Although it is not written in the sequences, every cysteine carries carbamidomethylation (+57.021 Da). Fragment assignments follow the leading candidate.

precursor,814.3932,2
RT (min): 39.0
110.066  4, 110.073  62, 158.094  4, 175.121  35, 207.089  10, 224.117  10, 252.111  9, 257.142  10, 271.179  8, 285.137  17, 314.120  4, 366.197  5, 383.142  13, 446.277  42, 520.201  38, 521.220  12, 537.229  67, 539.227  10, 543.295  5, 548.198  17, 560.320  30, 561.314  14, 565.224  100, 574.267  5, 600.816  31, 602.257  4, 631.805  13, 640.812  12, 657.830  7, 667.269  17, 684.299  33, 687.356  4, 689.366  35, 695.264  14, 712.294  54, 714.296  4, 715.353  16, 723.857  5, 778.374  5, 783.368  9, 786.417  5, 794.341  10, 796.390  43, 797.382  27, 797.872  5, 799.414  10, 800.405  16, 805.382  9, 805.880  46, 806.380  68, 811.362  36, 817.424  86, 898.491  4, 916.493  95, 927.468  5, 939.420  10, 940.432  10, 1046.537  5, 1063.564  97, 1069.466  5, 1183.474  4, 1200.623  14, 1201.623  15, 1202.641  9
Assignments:
- y1, 175.121
- y4, 446.277
- y5, 560.320
- y6, 689.366
- y7, 817.424
- y8, 916.493
- y9, 1063.564
- y10, 1200.623
- y10^2, 600.816
- b3, 314.120
- b5, 565.224
- b6, 712.294
- b7, 811.362
- b8, 939.420
- y1-17, 158.094
- y2-17, 271.179
- y5-17, 543.295
- y7-18, 799.414
- y7-17, 800.405
- y8-18, 898.491
- y9-17, 1046.537
- b5-17, 548.198
- b6-17, 695.264
- b7-17, 794.341
- a5, 537.229
- a6, 684.299
- a7, 783.368
- parent-18^2, 805.382
- parent-17^2, 805.880
- int. NH-28, 224.117
- int. NH, 252.111
- int. HF-28, 257.142
- int. HF, 285.137
- Imm-H, 110.073
- parent-17^2 13C, 806.380
- b8 13C, 940.432
- y10 13C, 1201.623
Match: [Gln->pyro-Glu]-QAMNHFVQENGTLR, firm
Mods: cyclisation to pyroglutamate on the N-terminus; Formula: C69H106N22O22S; Organism: Homo sapiens; Observed mass: 1626.772 Da; Residues the ladder does not order: Q1-M3, G11-L13

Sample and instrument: Source organism: Homo sapiens. The sample was digested using trypsin. Fragmentation was done with HCD.